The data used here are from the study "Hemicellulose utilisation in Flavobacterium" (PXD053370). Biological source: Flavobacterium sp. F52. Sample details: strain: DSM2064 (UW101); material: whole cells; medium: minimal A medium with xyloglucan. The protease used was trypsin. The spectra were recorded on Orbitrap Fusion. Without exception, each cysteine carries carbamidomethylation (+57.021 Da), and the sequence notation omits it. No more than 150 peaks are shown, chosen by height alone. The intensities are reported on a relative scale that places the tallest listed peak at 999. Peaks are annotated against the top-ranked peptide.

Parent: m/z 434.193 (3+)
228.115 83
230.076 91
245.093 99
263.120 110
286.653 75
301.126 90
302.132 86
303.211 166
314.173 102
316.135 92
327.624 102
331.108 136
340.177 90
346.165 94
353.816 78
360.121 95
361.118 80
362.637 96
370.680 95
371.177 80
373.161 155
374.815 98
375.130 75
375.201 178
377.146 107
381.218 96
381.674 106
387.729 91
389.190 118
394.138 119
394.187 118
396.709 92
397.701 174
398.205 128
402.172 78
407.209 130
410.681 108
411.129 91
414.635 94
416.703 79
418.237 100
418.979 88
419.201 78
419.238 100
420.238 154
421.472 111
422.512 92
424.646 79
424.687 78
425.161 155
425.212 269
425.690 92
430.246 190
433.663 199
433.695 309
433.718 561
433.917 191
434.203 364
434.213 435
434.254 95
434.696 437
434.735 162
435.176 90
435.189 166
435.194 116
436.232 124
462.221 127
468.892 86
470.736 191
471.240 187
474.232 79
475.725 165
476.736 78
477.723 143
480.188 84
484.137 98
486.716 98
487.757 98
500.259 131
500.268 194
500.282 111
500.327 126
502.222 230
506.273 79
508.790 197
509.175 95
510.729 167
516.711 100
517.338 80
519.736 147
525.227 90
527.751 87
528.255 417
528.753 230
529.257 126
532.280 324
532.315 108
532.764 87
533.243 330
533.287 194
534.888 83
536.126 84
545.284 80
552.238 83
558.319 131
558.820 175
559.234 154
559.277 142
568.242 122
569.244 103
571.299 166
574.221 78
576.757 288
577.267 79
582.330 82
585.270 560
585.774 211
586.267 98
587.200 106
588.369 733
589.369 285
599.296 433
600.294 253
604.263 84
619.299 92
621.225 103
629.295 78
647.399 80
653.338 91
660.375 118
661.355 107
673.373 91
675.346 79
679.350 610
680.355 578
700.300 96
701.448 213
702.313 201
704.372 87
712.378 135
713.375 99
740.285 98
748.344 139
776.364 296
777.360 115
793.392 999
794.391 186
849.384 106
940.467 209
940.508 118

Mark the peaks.
| m/z | ion |
|---|---|
| 303.211 | y2 |
| 340.177 | y5++ |
| 361.118 | b3 |
| 377.146 | int. DNF |
| 418.237 | y3 |
| 462.221 | y7-NH3++ |
| 470.736 | y7++ |
| 471.240 | y7++ iso1 |
| 527.751 | y8++ |
| 532.280 | y4 |
| 576.757 | y9-NH3++ |
| 585.270 | y9++ |
| 585.774 | y9++ iso1 |
| 679.350 | y5 |
| 776.364 | y6-NH3 |
| 793.392 | y6 |
| 794.391 | y6 iso1 |
| 940.467 | y7 |

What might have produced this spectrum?
- MDNFNFNDKR	99%

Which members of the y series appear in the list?
y2, y3, y4, y5, y6, y7, y8 and y9.